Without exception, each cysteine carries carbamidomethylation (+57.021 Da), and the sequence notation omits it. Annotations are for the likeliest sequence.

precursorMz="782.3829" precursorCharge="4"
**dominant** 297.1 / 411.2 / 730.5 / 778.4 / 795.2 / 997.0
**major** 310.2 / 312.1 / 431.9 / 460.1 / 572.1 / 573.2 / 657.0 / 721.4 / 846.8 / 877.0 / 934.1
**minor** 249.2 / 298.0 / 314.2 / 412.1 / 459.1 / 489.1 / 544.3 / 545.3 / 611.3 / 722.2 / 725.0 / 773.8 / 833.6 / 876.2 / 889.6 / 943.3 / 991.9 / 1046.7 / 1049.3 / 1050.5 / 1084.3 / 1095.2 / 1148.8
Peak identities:
310.2  y2
411.2  y3
611.3  y5
657.0  y11 2+
721.4  y12 2+
795.2  y13 2+
876.2  y14 2+
934.1  y15 2+
991.9  y16 2+
1084.3  y18 2+
1148.8  y19 2+
846.8  y21 3+
314.2  b3
297.1  b3-NH3
459.1  b4-H2O
573.2  b10 2+ or b5-NH3
412.1  y3 iso1
Peptide call: QGQYIKLEANDDYFEGRPYLDTVTYK, 99%
Molecular formula: C142H208N34O46
Calculated monoisotopic mass: 3125.4982 Da
Error: +1.4 ppm
Intensity explained: 46%
Bonds covered: 13 of 25
Taxon: Bacillus subtilis
Measured neutral mass: 3125.502 Da
Order not fixed by the main ion series: Q1-Q3, Y4-I5, K6-L7, A9-N10, G16-D21, T22-V23, Y25-K26

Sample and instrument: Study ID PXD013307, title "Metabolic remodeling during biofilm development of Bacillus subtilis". The sample under study is from Bacillus subtilis subsp. subtilis NCIB 3610 = ATCC 6051 = DSM 10. Sample details: strain: NCIB 3610; material: pellicle biofilm cells; time: 28 h. Proteins were digested with trypsin. Fragmentation was carried out by HCD. Low-resolution MS/MS; allow 0.5 m/z on fragment masses.